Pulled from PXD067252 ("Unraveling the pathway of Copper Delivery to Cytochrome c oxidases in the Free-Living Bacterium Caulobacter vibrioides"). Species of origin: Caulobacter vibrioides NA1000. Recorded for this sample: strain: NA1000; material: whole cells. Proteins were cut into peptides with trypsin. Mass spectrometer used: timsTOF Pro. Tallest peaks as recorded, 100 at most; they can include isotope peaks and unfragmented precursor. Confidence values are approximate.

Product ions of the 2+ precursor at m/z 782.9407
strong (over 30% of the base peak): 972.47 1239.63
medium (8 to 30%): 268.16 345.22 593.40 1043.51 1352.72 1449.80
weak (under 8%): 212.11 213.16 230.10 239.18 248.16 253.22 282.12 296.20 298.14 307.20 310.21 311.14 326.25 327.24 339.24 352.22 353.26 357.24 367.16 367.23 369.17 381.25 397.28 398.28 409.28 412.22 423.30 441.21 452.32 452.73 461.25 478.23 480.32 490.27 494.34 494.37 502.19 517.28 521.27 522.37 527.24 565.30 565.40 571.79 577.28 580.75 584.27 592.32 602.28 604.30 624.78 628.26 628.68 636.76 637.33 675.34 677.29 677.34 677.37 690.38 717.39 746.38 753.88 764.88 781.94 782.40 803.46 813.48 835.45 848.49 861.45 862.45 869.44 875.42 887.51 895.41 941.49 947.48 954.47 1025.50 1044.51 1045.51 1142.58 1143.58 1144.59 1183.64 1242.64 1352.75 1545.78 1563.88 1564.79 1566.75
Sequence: VLLPVAPEAASGDVRA
Reliability: firm, 99%
Runners-up: n/a
Modified residues: none
Theoretical neutral mass: 1563.8621 Da
Explained intensity: 74%
Bonds covered: 11 of 15
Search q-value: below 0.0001
Taxon: Caulobacter vibrioides
Residues the ladder does not order: V1-L2, G12-D13, V14-A16
Labelled peaks:
213.16	b2
268.16	PVA internal
298.14	APE internal
310.21	LPV internal
326.25	b3
345.22	y3
381.25	LPVA internal
423.30	b4
478.23	y10-NH3 2+
517.28	y5
522.37	b5
565.30	PVAPEA internal
565.40	a6
571.79	y12 2+
593.40	b6
604.30	y6
675.34	y7
746.38	y8
875.42	y9
954.47	y10-H2O
972.47	y10
1025.50	y11-H2O
1043.51	y11
1044.51	y11 13C
1045.51	y11 13C2
1142.58	y12
1143.58	y12 13C
1239.63	y13
1352.72	y14